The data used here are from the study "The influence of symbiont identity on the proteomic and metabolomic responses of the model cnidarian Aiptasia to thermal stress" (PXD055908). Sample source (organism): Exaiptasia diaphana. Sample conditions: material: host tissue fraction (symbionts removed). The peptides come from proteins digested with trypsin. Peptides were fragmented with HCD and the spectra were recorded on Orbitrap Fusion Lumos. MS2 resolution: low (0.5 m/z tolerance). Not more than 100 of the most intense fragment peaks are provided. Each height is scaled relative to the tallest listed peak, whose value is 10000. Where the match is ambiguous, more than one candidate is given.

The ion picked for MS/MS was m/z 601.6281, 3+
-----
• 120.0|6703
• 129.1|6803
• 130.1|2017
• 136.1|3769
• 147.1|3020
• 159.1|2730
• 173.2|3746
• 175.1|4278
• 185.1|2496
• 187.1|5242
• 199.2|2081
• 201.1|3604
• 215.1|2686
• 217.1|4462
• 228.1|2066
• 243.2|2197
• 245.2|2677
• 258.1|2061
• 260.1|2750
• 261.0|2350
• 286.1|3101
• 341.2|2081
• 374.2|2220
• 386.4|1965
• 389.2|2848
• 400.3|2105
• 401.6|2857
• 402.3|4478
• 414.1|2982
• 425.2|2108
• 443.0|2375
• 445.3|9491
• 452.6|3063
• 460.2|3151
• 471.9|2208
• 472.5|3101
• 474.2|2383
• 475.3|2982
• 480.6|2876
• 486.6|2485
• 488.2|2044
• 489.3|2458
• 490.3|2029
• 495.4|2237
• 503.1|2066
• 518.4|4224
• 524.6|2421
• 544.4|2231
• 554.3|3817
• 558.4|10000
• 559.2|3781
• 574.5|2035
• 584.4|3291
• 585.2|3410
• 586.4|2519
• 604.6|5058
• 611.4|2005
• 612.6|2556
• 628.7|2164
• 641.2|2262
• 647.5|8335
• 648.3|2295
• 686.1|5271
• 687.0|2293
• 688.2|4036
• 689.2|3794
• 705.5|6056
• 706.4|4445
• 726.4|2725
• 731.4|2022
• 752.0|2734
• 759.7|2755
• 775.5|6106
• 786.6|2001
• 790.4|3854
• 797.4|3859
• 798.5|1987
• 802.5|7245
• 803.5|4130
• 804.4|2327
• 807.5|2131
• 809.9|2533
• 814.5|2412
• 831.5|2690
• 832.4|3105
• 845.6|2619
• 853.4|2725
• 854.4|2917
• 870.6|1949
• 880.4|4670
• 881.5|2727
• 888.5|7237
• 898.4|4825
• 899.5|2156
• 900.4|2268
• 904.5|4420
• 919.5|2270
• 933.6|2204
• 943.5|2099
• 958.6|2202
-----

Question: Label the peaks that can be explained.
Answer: y1 (175.1); y4 (374.2); y5 (489.3); y8 (831.5); y10 2+ (554.3); y11 2+ (604.6); y12 2+ (686.1); y13 2+ (759.7); b2 (187.1); b3 (286.1); b9 2+ (544.4); b14 2+ (786.6); y2-NH3 (215.1); a2 (159.1); a3 (258.1); imm F (120.0); imm Y (136.1)

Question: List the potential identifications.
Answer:
1. GEVFYTFKDNLDAAGR (very strong)

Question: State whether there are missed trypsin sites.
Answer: The number of missed sites is 1: after K8.

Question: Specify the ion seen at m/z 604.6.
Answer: The peak at m/z 604.6 is assigned to y11 2+, which represents the last 11 residues (TFKDNLDAAGR), charge 2+.

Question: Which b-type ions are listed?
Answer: b2, b3, b9 and b14.